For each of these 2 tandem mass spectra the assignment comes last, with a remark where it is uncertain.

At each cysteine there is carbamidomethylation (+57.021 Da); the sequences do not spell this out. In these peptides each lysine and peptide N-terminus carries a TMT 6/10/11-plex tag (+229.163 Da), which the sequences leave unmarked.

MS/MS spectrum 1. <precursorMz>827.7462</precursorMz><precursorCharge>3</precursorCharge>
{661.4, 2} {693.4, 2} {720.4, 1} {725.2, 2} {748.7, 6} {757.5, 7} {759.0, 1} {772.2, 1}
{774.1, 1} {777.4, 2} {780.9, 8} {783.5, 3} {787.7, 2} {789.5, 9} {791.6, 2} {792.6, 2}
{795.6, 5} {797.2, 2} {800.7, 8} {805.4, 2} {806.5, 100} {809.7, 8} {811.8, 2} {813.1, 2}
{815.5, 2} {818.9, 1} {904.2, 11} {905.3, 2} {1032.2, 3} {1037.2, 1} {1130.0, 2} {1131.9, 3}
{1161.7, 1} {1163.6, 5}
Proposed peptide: NTSEQDQPMGGWEM(ox)IRK
Est. probability: 70%
Could also be: NTSEQDQPM(ox)GGWEMIRK (confidence 20%)
These differ only in where the modification sits.
Fragment assignments, assuming the first: 661.4 = b4, 904.2 = b6, 789.5 = b5 or y11^2, 905.3 = b6 M+1

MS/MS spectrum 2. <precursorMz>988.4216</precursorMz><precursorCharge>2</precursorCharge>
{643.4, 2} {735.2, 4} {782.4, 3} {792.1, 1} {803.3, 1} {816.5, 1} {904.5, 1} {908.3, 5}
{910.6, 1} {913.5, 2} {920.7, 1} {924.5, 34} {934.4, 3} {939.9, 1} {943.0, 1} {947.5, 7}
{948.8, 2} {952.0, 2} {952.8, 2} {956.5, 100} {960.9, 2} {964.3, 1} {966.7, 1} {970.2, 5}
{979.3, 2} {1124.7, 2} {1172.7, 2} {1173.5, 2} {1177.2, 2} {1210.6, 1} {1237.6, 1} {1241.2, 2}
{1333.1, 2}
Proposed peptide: MGGMEGPFGGGM(ox)ENM(ox)GR
Est. probability: 45%
Could also be: M(ox)GGM(ox)EGPFGGGMENMGR (confidence 5%); another sequence or form (confidence 50%)
These differ only in where the modification sits.
Fragment assignments, assuming the first: 1241.2 = y12, 735.2 = b5

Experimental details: Organism: Homo sapiens. Experimental condition: run type: fraction series; material: hiPSC-derived pancreatic endocrine cells and adult pancreatic islets (mixed in TMT pool); extract: basic pH reversed-phase peptide fraction. Proteins were digested with trypsin. Fragment spectra were generated by CID and measured on Orbitrap Fusion. Fragment tolerance: 0.5 m/z.